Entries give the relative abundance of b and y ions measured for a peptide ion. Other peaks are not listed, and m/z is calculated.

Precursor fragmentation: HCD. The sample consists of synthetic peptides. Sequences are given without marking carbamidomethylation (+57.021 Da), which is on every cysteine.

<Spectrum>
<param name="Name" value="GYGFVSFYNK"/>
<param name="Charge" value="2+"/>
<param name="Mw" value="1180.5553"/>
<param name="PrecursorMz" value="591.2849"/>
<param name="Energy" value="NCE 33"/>
<mz_values>147.1128 221.0921 261.1557 278.1135 424.2191 524.2504 571.2875 611.2824 658.3195 757.3879 904.4564 961.4778</mz_values>
<intensity_values>12.4 64.8 49.0 74.8 45.4 1.9 27.7 2.5 99.8 85.6 23.7 100.0</intensity_values>
<ann>"y1" "b2" "y2" "b3" "y3" "b5" "y4" "b6" "y5" "y6" "y7" "y8"</ann>
</Spectrum>

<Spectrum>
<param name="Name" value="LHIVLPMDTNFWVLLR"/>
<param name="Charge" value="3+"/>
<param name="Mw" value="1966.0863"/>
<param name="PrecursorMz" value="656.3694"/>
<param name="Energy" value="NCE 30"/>
<mz_values>175.1190 251.1503 288.2030 337.2234 364.2343 401.2871 463.3027 500.3555 510.7810 576.3868 673.4396 686.4348 833.5032 919.5070 947.5461 1163.6207</mz_values>
<intensity_values>29.9 49.3 9.8 6.9 41.8 37.3 52.0 77.5 6.9 91.2 6.5 100.0 39.0 9.8 21.2 6.1</intensity_values>
<ann>"y1" "b2" "y2" "b6++" "b3" "y3" "b4" "y4" "b9++" "b5" "b6" "y5" "y6" "b8" "y7" "y9"</ann>
</Spectrum>

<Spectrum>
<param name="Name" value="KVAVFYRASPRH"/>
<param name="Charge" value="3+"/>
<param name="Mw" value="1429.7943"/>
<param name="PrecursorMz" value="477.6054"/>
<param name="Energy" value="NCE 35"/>
<mz_values>156.0768 228.1707 299.2078 409.2306 443.7357 496.2627 517.2700 560.3191 566.8041 567.2997 602.3227 651.8569</mz_values>
<intensity_values>35.4 3.2 0.8 1.3 1.4 2.2 7.3 0.7 9.2 10.1 100.0 71.3</intensity_values>
<ann>"y1" "b2" "b3" "y3" "y7++" "y4" "y8++" "b10++" "y9++" "y5" "y10++" "y11++"</ann>
</Spectrum>

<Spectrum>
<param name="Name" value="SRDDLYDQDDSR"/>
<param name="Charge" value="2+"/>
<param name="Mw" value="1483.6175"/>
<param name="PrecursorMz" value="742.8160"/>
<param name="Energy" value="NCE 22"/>
<mz_values>244.1404 262.1510 359.1674 377.1779 474.1943 620.2634 735.2904 865.3687 898.3537 1011.4378 1108.4541 1126.4647 1223.4811 1241.4917</mz_values>
<intensity_values>3.9 100.0 6.7 17.4 15.0 35.1 4.9 34.4 2.6 17.0 12.0 7.5 71.3 3.6</intensity_values>
<ann>"b2" "y2" "b3" "y3" "b4" "y5" "y6" "b7" "y7" "y8" "b9" "y9" "b10" "y10"</ann>
</Spectrum>

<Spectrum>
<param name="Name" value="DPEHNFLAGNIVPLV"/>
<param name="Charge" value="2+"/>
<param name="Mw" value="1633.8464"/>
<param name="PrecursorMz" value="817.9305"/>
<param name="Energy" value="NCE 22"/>
<mz_values>231.1703 328.2231 427.2915 479.1885 540.3755 548.2463 593.2314 604.7884 654.3226 702.8489 711.4399 740.2998 759.3910 760.4170 782.4771 853.3839 895.5612 924.4210 981.4424 1095.4854 1208.5695 1307.6378</mz_values>
<intensity_values>1.4 100.0 6.5 0.1 0.2 4.5 0.4 13.7 10.2 4.2 0.7 0.8 3.4 0.3 0.7 2.0 0.2 2.7 0.6 2.4 6.7 59.8</intensity_values>
<ann>"y2" "y3" "y4" "b4" "y5" "b10++" "b5" "b11++" "b12++" "b13++" "y7" "b6" "b14++" "y14++" "y8" "b7" "y9" "b8" "b9" "b10" "b11" "b12"</ann>
</Spectrum>

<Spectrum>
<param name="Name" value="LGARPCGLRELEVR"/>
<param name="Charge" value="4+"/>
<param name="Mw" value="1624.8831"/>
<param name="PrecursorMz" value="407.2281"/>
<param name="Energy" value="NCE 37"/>
<mz_values>171.1128 175.1190 274.1874 403.2299 410.2204 457.7745 462.2541 485.9331 486.2853 504.9403 516.3140 555.7955 566.3006 614.8270 645.3566 655.3344 712.3559</mz_values>
<intensity_values>10.5 100.0 35.9 14.2 10.1 2.6 4.4 14.3 12.1 77.6 17.2 9.5 15.2 66.8 19.1 6.5 8.7</intensity_values>
<ann>"b2" "y1" "y2" "y3" "y10+++" "y7++" "y11+++" "y12+++" "y8++" "y13+++" "y4" "b10++" "y9++" "y10++" "y5" "b6" "b7"</ann>
</Spectrum>